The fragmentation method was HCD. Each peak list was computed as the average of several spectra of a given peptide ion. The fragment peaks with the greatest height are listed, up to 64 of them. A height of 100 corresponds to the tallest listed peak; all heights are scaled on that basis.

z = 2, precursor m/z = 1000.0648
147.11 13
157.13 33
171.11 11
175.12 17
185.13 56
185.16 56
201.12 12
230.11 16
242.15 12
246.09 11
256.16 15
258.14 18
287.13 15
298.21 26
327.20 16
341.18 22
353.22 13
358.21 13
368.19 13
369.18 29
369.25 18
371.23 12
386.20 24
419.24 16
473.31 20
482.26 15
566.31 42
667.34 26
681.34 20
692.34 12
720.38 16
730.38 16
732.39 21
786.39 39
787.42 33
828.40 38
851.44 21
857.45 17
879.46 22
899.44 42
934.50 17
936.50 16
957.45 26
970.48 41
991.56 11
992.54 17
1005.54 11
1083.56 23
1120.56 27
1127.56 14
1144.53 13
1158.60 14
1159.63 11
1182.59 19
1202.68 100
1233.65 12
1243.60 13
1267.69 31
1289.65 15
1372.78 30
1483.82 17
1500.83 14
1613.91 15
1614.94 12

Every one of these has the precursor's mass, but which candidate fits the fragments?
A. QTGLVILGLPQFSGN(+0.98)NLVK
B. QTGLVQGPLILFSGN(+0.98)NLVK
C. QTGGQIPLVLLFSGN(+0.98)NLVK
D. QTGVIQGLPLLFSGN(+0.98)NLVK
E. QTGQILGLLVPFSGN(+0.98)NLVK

It's D: QTGVIQGLPLLFSGN(+0.98)NLVK.

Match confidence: 0.95
Competing matches: QTGVIQGLPLLFSGNN(+0.98)LVK - 0.05
Fragment ions (first sequence): 147.11 [y1], 230.11 [b2], 258.14 [int(TGV)], 287.13 [b3], 327.20 [int(NLV)], 358.21 [a4], 368.19 [b4-H2O], 369.18 [b4-NH3], 371.23 [int(TGVI)], 386.20 [b4], 473.31 [y4], 482.26 [b5-NH3], 667.34 [b7-NH3], 732.39 [y7], 879.46 [y8], 991.56 [precursor-NH3^2+], 992.54 [y9], 1202.68 [y11], 1372.78 [y13], 1483.82 [y14-NH3], 1500.83 [y14], 1613.91 [y15], 1614.94 [y15 iso1]